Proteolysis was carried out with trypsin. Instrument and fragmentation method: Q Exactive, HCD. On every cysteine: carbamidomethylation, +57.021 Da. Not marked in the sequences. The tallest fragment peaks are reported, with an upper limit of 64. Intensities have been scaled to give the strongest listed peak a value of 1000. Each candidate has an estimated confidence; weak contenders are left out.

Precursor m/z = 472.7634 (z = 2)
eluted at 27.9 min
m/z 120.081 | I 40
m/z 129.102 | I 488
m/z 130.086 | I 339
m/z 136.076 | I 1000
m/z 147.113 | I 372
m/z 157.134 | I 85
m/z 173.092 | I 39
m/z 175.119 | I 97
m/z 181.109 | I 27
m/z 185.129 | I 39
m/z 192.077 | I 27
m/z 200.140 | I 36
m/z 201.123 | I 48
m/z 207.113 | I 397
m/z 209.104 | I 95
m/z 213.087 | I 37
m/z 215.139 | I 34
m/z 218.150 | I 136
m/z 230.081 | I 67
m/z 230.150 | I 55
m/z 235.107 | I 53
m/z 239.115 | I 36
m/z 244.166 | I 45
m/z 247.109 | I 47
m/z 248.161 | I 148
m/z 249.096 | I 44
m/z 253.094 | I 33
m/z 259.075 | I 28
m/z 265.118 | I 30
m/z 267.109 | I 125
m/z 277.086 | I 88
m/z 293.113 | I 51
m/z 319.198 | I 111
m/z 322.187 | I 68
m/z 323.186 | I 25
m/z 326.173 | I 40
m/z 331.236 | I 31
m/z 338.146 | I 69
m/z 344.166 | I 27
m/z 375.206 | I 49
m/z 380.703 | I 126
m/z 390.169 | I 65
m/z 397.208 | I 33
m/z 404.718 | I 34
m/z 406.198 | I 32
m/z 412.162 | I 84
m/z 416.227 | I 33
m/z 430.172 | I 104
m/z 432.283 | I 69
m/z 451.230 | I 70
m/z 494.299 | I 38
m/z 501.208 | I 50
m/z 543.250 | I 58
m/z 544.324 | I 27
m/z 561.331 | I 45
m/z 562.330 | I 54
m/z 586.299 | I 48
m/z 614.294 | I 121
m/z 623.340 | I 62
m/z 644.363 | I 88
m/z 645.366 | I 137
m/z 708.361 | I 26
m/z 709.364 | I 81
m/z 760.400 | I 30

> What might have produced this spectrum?
* LAHEYLAK | high, 99%

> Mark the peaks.
* 147.113 = y1
* 218.150 = y2
* 331.236 = y3
* 494.299 = y4
* 623.340 = y5
* 760.400 = y6
* 380.703 = y6^2
* 416.227 = y7^2
* 185.129 = b2
* 322.187 = b3
* 451.230 = b4
* 614.294 = b5
* 129.102 = y1-18
* 130.086 = y1-17
* 200.140 = y2-18
* 201.123 = y2-17
* 709.364 = b6-18
* 157.134 = a2
* 586.299 = a5
* 181.109 = internal-AH-28
* 209.104 = internal-AH
* 239.115 = internal-HE-28
* 265.118 = internal-EY-28
* 267.109 = internal-HE
* 293.113 = internal-EY
* 338.146 = internal-AHE
* 406.198 = internal-EYL
* 412.162 = internal-HEY-18
* 430.172 = internal-HEY
* 501.208 = internal-AHEY
* 136.076 = Y immonium